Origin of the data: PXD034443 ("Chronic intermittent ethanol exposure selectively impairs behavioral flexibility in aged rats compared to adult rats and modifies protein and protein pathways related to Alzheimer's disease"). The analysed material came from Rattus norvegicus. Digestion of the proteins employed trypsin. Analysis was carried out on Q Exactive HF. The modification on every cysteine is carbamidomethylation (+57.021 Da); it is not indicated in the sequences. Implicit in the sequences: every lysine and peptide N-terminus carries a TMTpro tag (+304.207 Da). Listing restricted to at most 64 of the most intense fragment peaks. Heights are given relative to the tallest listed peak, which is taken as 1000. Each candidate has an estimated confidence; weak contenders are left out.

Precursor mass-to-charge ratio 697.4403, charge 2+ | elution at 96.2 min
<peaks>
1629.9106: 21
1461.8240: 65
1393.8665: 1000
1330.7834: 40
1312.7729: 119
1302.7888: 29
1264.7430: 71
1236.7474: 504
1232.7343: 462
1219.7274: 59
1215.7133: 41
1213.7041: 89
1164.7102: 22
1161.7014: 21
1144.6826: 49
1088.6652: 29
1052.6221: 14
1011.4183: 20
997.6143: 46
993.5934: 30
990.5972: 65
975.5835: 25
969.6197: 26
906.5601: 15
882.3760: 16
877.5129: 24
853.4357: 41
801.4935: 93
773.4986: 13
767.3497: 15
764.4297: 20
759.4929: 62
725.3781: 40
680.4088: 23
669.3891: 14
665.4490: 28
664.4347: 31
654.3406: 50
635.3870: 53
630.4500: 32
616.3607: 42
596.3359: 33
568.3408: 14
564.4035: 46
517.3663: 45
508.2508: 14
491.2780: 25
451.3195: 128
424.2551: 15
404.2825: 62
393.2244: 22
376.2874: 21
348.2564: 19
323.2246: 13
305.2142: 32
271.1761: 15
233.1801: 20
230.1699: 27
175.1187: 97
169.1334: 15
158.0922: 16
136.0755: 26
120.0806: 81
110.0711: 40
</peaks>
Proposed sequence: VLIEFSLLR
P(correct): 99%
Chemical formula: C60[13C]7H113N13[15N]2O16; Calculated mass: 1392.8665 Da; Precursor mass error: -0.3 ppm; Matched intensity: 40%; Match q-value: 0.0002; Measured neutral mass: 1392.866 Da
Interpreted peaks:
<peaks>
1629.9106: 21 ?
1461.8240: 65 ?
1393.8665: 1000 precursor
1330.7834: 40 ?
1312.7729: 119 ?
1302.7888: 29 ?
1264.7430: 71 ?
1236.7474: 504 ?
1232.7343: 462 ?
1219.7274: 59 ?
1215.7133: 41 ?
1213.7041: 89 ?
1164.7102: 22 ?
1161.7014: 21 ?
1144.6826: 49 ?
1088.6652: 29 b7-H2O
1052.6221: 14 ?
1011.4183: 20 ?
997.6143: 46 ?
993.5934: 30 b6
990.5972: 65 y8
975.5835: 25 b6-H2O
969.6197: 26 ?
906.5601: 15 b5
882.3760: 16 ?
877.5129: 24 y7
853.4357: 41 ?
801.4935: 93 ?
773.4986: 13 ?
767.3497: 15 ?
764.4297: 20 y6
759.4929: 62 b4
725.3781: 40 ?
680.4088: 23 ?
669.3891: 14 ?
665.4490: 28 ?
664.4347: 31 ?
654.3406: 50 ?
635.3870: 53 y5
630.4500: 32 b3
616.3607: 42 ?
596.3359: 33 ?
568.3408: 14 ?
564.4035: 46 ?
517.3663: 45 b2
508.2508: 14 ?
491.2780: 25 ?
451.3195: 128 ?
424.2551: 15 ?
404.2825: 62 b1
393.2244: 22 ?
376.2874: 21 a1
348.2564: 19 ?
323.2246: 13 ?
305.2142: 32 intact tag
271.1761: 15 y2-NH3
233.1801: 20 ?
230.1699: 27 ?
175.1187: 97 y1
169.1334: 15 ?
158.0922: 16 y1-NH3
136.0755: 26 ?
120.0806: 81 imm. F
110.0711: 40 ?
</peaks>